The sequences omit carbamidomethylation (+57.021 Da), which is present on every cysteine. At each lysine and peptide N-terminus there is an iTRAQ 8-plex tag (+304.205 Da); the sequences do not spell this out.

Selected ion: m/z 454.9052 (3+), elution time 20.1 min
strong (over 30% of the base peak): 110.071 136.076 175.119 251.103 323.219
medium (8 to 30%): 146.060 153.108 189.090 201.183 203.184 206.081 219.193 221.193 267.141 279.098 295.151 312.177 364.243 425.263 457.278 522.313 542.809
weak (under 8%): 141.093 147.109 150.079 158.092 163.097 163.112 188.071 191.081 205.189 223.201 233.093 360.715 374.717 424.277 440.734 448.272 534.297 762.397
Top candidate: DYGNSPLHR (high)
Formula: C52[13C]7H91N18[15N]O18
Mass error: -4.2 ppm
Matched intensity: 37%
Cleavages seen: 4 of 8
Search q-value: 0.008
Organism: Capra hircus
Observed mass: 1361.694 Da
Stretches of unproven order: D1-S5
Assigned peaks:
- immonium H, 110.071
- immonium Y, 136.076
- y1-NH3, 158.092
- y1, 175.119
- y2-NH3, 295.151
- y2, 312.177
- y3, 425.263
- y4, 522.313
- y7-H2O, 762.397

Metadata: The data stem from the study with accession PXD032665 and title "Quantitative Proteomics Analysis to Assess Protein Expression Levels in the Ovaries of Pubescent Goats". Organism of origin: Capra hircus. Digestion protease: trypsin. Instrument for these spectra: Q Exactive HF.